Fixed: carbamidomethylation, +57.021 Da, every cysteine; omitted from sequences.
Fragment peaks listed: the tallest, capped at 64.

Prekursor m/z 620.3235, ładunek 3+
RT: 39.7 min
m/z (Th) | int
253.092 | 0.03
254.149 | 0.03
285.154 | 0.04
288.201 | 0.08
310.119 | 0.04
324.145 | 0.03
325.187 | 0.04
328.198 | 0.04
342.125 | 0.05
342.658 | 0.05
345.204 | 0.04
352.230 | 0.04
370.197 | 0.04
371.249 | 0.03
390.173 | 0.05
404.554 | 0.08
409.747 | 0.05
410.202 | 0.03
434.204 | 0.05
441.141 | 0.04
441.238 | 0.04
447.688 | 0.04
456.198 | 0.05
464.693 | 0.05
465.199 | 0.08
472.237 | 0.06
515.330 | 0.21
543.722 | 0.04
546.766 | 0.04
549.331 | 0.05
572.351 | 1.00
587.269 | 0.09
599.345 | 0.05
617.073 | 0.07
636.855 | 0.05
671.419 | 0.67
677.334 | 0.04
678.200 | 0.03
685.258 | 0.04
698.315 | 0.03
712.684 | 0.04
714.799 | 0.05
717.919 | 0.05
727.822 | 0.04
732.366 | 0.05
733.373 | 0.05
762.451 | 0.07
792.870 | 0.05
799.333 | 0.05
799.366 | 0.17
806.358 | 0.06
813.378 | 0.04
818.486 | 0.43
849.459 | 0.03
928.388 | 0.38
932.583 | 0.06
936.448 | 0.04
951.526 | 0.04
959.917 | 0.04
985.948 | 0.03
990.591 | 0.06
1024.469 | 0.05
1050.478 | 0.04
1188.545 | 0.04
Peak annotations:
| m/z | ion |
|---|---|
| 288.201 | y2 +IR |
| 515.330 | y4 +QV |
| 572.351 | y5 +G |
| 671.419 | y6 +V |
| 818.486 | y7 +F |
| 409.747 | y7²⁺ |
| 636.855 | y11²⁺ |
| 472.237 | b4 |
| 587.269 | b5 +D |
| 342.658 | b6²⁺ +P |
| 799.333 | b7 +D |
| 928.388 | b8 +E |
| 464.693 | b8²⁺ |
| 1188.545 | b10 +IF |
| 285.154 | int. VGQ |
Candidate: DKIDDPDEIFVGQVIR - 99%
PTMs: none; Formula: C82H131N21O28; Calculated monoisotopic mass: 1857.9472 Da; Mass error: +0.8 ppm; Cleavages seen: 10 of 15; Protein: Potassium binding protein Kbp (CCNA_02779, A0A0H3C9Z0); Protein positions: 429-444; Species: Caulobacter vibrioides

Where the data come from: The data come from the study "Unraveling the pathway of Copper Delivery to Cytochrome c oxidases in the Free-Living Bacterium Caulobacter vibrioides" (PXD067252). organism=Caulobacter vibrioides NA1000. Digested with trypsin. Instrument for these spectra: timsTOF Pro.